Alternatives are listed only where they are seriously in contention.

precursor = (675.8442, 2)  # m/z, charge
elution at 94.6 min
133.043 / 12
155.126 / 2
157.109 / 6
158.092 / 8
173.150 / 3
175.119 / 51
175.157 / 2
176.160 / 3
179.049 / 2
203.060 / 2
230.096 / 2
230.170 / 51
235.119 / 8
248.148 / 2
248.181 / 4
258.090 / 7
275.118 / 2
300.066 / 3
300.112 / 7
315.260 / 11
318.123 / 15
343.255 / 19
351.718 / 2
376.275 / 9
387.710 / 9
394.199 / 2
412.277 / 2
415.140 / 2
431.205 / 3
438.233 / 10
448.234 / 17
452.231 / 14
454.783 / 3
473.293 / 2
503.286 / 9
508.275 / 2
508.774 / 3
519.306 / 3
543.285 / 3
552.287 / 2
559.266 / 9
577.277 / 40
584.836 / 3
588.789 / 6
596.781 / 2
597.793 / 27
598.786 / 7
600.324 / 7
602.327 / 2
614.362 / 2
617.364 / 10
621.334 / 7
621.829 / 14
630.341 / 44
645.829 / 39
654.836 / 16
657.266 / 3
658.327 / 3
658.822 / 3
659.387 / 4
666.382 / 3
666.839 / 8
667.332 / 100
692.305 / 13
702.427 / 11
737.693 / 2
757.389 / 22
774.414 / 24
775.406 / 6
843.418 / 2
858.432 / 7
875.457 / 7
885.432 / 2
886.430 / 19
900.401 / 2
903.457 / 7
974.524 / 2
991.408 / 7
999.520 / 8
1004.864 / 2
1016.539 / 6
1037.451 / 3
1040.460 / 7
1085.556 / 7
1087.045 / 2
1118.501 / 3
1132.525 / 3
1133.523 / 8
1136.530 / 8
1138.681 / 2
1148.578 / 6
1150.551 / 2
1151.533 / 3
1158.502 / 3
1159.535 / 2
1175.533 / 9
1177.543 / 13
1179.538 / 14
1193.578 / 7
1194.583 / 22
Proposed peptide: [TMT6plex]-LC[Carbamidomethyl]RDELC[Carbamidomethyl]R
Assignment confidence: secure
Modified residues: a TMT 6/10/11-plex tag on the N-terminus, carbamidomethylation on C2 and carbamidomethylation on C7; Chemical formula: C51[13C]4H96N17[15N]O17S2; Calculated monoisotopic mass: 1349.6747 Da; Precursor mass error: -0.6 ppm; Matched intensity: 54%; Bond coverage: 7 of 7; Organism: Homo sapiens; Precursor neutral mass: 1349.674 Da
Fragment assignments: 175.119 -> y1, 448.234 -> y3, 577.277 -> y4, 692.305 -> y5, 343.255 -> b1, 503.286 -> b2, 659.387 -> b3, 774.414 -> b4, 387.710 -> b4++, 903.457 -> b5, 452.231 -> b5++, 1016.539 -> b6, 508.774 -> b6++, 588.789 -> b7++, 157.109 -> y1-H2O, 158.092 -> y1-NH3, 318.123 -> y2-NH3, 431.205 -> y3-NH3, 559.266 -> y4-H2O, 991.408 -> y7-NH3, 757.389 -> b4-NH3, 886.430 -> b5-NH3, 999.520 -> b6-NH3, 1159.535 -> b7-NH3, 315.260 -> a1, 875.457 -> a5, 666.839 -> precursor-H2O++, 667.332 -> precursor-NH3++, 133.043 -> Imm-C(cam), 230.170 -> intact tag

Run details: Taxon: Homo sapiens. Experimental condition: material: lung tissue; clinical group: never-smoker lung adenocarcinoma without EGFR or ALK alteration; extract: tryptic peptides, high-pH reversed-phase fraction, global proteome; fraction: 11. Cleavage enzyme: trypsin. Acquisition details: instrument Q Exactive, fragmentation HCD.